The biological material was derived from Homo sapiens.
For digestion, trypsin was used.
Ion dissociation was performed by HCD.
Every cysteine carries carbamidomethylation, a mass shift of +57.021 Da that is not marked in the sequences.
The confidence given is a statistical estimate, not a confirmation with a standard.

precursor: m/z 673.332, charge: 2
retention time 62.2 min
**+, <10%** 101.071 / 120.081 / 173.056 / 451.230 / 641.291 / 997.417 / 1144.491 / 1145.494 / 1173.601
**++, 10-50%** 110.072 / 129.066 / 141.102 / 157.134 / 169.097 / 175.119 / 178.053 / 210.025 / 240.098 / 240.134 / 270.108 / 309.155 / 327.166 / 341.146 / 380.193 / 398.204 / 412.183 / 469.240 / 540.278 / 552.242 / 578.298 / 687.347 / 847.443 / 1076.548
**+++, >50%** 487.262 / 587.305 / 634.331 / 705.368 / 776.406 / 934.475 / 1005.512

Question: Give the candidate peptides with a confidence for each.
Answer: {"[Carbamyl]-EPAASAAAFPSQR": "firm"}

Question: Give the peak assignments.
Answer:
- 101.071: imm Q
- 120.081: imm F
- 141.102: int PA-CO
- 169.097: int PA
- 173.056: b1
- 175.119: y1
- 240.134: int PAA
- 270.108: b2
- 327.166: int PAAS
- 341.146: b3
- 380.193: y7-NH3²⁺
- 398.204: int PAASA
- 412.183: b4
- 469.240: int PAASAA
- 487.262: y4
- 552.242: b6-H2O
- 578.298: y12-H2O²⁺
- 587.305: y12²⁺
- 634.331: y5
- 641.291: b7
- 705.368: y6
- 776.406: y7
- 847.443: y8
- 934.475: y9
- 1005.512: y10
- 1076.548: y11
- 1173.601: y12

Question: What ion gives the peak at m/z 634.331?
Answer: m/z 634.331, ion y5, the last 5 residues (FPSQR), charge 1+.

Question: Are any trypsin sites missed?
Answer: None were missed.

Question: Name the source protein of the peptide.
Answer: Zinc finger protein 281 (ZNF281, Q9Y2X9), residues 103 to 115.